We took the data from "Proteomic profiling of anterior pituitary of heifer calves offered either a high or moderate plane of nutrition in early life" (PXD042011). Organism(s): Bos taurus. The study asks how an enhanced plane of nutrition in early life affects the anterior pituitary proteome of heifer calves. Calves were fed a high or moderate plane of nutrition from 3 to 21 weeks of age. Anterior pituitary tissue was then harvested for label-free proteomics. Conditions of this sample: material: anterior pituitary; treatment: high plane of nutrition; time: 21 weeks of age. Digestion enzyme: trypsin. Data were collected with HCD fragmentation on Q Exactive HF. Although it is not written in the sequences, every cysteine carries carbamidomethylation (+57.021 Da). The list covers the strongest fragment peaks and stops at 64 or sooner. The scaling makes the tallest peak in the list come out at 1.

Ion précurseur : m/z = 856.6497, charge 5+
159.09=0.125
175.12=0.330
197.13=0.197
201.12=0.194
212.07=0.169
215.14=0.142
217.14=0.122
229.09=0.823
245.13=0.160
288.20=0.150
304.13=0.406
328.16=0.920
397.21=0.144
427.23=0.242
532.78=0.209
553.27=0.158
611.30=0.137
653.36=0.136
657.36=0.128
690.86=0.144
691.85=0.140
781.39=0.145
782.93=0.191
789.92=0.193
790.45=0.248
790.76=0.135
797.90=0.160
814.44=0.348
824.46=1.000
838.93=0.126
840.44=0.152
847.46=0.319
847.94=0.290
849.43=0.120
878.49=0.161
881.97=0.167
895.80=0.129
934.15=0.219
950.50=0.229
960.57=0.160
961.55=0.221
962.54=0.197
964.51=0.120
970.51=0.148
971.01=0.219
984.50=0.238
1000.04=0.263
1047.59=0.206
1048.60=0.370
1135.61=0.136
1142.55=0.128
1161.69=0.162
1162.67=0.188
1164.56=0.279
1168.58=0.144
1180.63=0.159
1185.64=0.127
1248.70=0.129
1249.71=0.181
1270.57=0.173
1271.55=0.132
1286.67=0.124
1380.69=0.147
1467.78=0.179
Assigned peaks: 175.12 y1 +R | 532.78 y9 2+ | 653.36 y11 2+ +LQ | 789.92 y14 2+ +SSV | 881.97 y16 2+ +AI | 950.50 y17 2+ +H | 1000.04 y18 2+ +V | 1185.64 y22 2+ | 790.76 y22 3+ | 814.44 y23 3+ +A | 1286.67 y24 2+ +M | 895.80 y25 3+ +I | 934.15 y26 3+ +D | 229.09 b2 +NN | 328.16 b3 +V | 427.23 b4 +V | 984.50 b9 | 1180.63 b11 +PV | 1380.69 b13 +AE | 690.86 b13 2+ | 797.90 b15 2+ +VD | 212.07 b2-NH3 | 611.30 internal-PVAEVD
Best candidate: NNVVSVNKEPVAEVDIMATNGVVHAISSVLQPPANRPQER
Reliability: 90%
Mods: none
Monoisotopic mass: 4278.2179 Da
Precursor mass error: -1.4 ppm
Bond coverage: 18 of 39
Protein's organism: Bos taurus
Measured neutral mass: 4278.212 Da